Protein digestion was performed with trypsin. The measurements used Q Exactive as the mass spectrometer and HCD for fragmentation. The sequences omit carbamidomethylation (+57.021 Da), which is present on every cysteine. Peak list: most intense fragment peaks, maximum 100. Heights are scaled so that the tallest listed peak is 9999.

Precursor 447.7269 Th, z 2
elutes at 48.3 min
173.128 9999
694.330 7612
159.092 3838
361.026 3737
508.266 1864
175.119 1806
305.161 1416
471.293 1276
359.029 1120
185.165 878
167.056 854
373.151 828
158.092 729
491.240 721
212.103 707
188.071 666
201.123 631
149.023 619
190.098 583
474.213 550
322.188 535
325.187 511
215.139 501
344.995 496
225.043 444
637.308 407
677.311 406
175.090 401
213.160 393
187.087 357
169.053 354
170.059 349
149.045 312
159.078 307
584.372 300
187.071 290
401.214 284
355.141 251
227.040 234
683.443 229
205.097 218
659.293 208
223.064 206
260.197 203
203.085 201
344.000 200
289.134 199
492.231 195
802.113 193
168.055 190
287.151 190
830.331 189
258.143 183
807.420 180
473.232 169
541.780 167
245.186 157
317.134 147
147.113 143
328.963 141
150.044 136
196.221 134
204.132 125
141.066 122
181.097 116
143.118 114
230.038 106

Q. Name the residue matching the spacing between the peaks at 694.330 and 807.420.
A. Peak-to-peak difference 113.090; matches leucine or isoleucine (L/I), residue mass 113.084.

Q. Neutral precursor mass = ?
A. Taking the proton mass 1.00728 off the m/z and then multiplying by 2 gives 893.439 Da.

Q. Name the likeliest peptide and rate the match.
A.
1. SIGEWFR (prob. 0.99)

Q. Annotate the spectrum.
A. y1 175.119, y2 322.188, y3 508.266, y4 637.308, y5 694.330, y6 807.420, b2 201.123, b3 258.143, y1-NH3 158.092, y2-NH3 305.161, y3-NH3 491.240, y5-NH3 677.311, a2 173.128, internal-GE 187.071, internal-GEW-H2O 355.141, internal-GEW 373.151, immonium W 159.092

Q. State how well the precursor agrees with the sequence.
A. The deviation from the calculated m/z of 447.7271 is -0.3 ppm.

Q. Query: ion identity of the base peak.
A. The m/z 173.128 peak is a2, meaning the first 2 residues (SI), charge 1+, minus CO.

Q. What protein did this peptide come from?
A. ATP synthase subunit alpha (MMYC01_208904, A0A175VRU2), residues 294 to 300.

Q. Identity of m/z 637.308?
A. The ion observed at m/z 637.308 is y4. It represents the last 4 residues (EWFR), charge 1+.